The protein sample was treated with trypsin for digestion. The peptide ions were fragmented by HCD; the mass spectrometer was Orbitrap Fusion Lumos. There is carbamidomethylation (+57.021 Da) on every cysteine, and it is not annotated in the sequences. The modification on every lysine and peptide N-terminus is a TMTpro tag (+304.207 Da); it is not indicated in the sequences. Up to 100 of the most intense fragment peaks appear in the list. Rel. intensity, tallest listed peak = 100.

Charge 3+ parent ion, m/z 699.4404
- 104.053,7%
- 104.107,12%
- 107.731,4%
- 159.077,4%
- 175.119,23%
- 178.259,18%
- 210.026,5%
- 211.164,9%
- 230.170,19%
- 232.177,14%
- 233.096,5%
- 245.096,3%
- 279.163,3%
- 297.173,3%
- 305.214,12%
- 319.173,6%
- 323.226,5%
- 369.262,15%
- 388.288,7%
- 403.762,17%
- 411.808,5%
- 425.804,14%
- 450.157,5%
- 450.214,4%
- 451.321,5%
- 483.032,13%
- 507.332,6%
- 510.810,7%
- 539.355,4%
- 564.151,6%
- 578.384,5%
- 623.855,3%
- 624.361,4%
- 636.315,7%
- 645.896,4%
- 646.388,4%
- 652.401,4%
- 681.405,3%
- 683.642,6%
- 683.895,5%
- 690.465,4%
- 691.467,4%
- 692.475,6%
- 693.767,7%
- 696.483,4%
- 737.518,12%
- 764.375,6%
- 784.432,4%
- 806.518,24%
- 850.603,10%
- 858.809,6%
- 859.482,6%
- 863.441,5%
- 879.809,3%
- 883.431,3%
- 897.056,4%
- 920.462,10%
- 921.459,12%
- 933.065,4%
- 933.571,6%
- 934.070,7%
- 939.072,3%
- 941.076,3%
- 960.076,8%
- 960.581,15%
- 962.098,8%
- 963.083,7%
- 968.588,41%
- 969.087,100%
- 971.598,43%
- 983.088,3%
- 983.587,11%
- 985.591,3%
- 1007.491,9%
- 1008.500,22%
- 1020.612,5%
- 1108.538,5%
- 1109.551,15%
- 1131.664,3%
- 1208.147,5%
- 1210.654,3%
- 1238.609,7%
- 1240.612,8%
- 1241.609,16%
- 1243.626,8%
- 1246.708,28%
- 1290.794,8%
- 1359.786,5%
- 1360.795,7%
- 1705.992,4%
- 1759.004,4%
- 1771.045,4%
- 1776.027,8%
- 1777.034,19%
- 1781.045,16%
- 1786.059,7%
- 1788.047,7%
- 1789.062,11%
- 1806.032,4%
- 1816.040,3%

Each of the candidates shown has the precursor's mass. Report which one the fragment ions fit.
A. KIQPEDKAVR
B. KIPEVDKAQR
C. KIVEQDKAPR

Candidate B: KIPEVDKAQR.

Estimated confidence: confident
Peak annotations: y(8) at 1246.708 | y(4) at 806.518 | y(1) at 175.119 | y(4)(2+) at 403.762 | b(1)(2+) at 369.262 | b(2)(2+) at 425.804 | tag ion at 305.214 | b(1) at 737.518 | b(2) at 850.603 | b(6) at 1290.794 | precursor-NH3(3+) at 693.767 | y(6)(2+) at 510.810 | y(9)+i at 1360.795 | y(6) at 1020.612 | y(9) at 1359.786 | y(8)(2+)+i at 624.361 | b(6)(2+) at 645.896 | y(8)(2+) at 623.855